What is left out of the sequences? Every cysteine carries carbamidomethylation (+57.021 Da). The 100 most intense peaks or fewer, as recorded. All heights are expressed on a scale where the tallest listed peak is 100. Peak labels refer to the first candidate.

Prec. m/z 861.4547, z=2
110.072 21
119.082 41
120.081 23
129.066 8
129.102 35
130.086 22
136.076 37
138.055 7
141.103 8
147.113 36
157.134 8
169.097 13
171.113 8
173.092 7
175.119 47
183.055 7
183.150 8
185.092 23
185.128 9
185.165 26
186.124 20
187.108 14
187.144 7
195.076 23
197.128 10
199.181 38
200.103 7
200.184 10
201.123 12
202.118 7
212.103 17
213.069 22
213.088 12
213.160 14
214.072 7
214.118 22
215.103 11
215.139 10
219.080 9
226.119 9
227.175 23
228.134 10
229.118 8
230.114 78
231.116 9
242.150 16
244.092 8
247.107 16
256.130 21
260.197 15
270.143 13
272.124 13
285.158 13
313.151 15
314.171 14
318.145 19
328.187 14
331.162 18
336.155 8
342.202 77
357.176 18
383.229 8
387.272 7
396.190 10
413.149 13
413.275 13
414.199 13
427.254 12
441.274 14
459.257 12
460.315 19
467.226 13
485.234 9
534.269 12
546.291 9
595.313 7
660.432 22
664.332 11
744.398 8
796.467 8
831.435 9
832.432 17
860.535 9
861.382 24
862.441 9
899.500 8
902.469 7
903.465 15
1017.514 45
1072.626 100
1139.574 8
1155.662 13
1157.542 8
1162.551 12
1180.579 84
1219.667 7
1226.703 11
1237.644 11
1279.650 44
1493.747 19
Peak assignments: 147.113 -> y_1 | 260.197 -> y_2 | 460.315 -> y_4 | 660.432 -> y_6 | 1072.626 -> y_10 | 1219.667 -> y_11 | 230.114 -> b_2 | 331.162 -> b_3 | 129.102 -> y_1-H2O | 130.086 -> y_1-NH3 | 1155.662 -> y_11-CH4SO | 1226.703 -> y_12-CH4SO | 212.103 -> b_2-H2O | 213.088 -> b_2-NH3 | 313.151 -> b_3-H2O | 414.199 -> b_4-H2O | 485.234 -> b_5-H2O | 202.118 -> a_2 | 231.116 -> b_2 iso1
Interpretation: TQTTAM(ox)PDSISLSLIK (confidence 99%)
Elemental formula: C73H128N18O27S
Calculated mass: 1720.8917 Da
Mass error: +1.8 ppm
Share of listed intensity explained: 26%
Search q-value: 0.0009
Precursor neutral mass: 1720.895 Da
Order not fixed by the main ion series: T1-Q2, T4-A5, P7-I10, S11-L12, S13-L14

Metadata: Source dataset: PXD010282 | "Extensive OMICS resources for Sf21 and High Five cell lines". Organisms in this study: Spodoptera frugiperda and Trichoplusia ni. Sample conditions: strain: Sf21; material: cells; extract: tryptic peptides, high pH reversed-phase prefractionated; method: MaxQuant Andromeda peak list, HCD FTMS. The protein sample was treated with trypsin for digestion. The peak lists were processed by MaxQuant, which moves fragments of known charge to their 1+ m/z.